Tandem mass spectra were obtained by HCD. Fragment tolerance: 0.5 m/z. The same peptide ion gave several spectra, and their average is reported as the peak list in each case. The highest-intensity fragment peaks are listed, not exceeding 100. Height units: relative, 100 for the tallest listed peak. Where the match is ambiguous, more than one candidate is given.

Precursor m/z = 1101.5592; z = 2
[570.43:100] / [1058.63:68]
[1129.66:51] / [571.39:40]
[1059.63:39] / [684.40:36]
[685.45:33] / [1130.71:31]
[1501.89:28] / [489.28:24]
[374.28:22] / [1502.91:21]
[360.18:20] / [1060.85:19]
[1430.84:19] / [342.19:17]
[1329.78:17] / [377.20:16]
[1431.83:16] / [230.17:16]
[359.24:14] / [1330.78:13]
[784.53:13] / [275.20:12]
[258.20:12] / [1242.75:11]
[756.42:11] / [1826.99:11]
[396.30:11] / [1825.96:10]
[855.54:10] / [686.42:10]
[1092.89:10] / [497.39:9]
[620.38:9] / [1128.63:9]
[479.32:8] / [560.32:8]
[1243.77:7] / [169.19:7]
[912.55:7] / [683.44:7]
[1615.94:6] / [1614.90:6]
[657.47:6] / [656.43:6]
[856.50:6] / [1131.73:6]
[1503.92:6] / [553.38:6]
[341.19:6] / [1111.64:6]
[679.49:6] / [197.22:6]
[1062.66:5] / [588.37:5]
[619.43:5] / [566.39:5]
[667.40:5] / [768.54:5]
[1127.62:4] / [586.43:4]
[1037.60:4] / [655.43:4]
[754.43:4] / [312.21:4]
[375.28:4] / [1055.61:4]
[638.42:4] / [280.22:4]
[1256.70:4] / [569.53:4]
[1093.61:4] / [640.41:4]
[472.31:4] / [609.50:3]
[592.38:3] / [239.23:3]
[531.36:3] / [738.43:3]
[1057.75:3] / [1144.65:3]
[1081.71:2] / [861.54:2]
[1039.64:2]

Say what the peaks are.
b2 at 230.17 | y2-NH3 at 258.20 | y2 at 275.20 | b3-H2O at 359.24 | b3-NH3 at 360.18 | y3 at 374.28 | y3 isotope at 375.28 | b3 at 377.20 | y5-NH3 at 553.38 | a5 at 560.32 | y5 at 570.43 | y5 isotope at 571.39 | b5 at 588.37 | y12-H2O++ at 656.43 | y6-H2O at 667.40 | b6-H2O at 683.44 | b6-NH3 at 684.40 | y6 at 685.45 | y6 isotope at 686.42 | b7-H2O at 754.43 | b8-H2O at 855.54 | y19++ at 1037.60 | b10-H2O at 1055.61 | y9 at 1058.63 | y9 isotope at 1059.63 | precursor-H2O++ at 1092.89 | y10-H2O at 1111.64 | b11-NH3 at 1127.62 | y10 at 1129.66 | y10 isotope at 1130.71 | b11 at 1144.65 | y11 at 1242.75 | y11 isotope at 1243.77 | y12 at 1329.78 | y12 isotope at 1330.78 | y13 at 1430.84 | y13 isotope at 1431.83 | y14 at 1501.89 | y14 isotope at 1502.91 | y17 at 1825.96 | y17 isotope at 1826.99

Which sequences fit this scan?
#1 QTM[+15.9949]PNIATSIAPFEDPVVQK (prob. 0.99)

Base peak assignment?
What appears at m/z 570.43 is y5, namely the last 5 residues (PVVQK), charge 1+.